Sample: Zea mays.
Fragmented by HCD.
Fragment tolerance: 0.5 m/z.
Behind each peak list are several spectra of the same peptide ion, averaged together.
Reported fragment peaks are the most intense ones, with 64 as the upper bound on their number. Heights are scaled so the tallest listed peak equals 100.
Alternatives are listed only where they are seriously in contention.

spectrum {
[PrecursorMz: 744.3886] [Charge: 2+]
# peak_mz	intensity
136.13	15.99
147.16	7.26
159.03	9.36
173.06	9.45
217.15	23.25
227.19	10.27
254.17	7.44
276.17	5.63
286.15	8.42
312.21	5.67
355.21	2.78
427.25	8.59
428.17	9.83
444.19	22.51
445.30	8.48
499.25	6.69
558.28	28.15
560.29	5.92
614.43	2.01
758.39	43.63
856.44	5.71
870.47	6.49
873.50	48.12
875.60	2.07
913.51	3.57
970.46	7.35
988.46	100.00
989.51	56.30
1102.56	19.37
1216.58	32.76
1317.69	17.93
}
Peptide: GLTDLDDSLNGIVR 99%
Chemical formula: C62H106N18O24; Monoisotopic mass: 1486.7627 Da; Explained intensity: 73%; Residues whose order the peaks leave open: G1-L2, D4-L5, S8-L9, G11-R14
Ion assignments:
444.19 → y4
558.28 → y5
758.39 → y7
873.50 → y8
988.46 → y9
1216.58 → y11
1317.69 → y12
427.25 → y4-NH3
856.44 → y8-NH3
428.17 → y8-H2O^2
970.46 → y9-H2O
254.17 → b3-H2O
445.30 → y4+i
989.51 → y9+i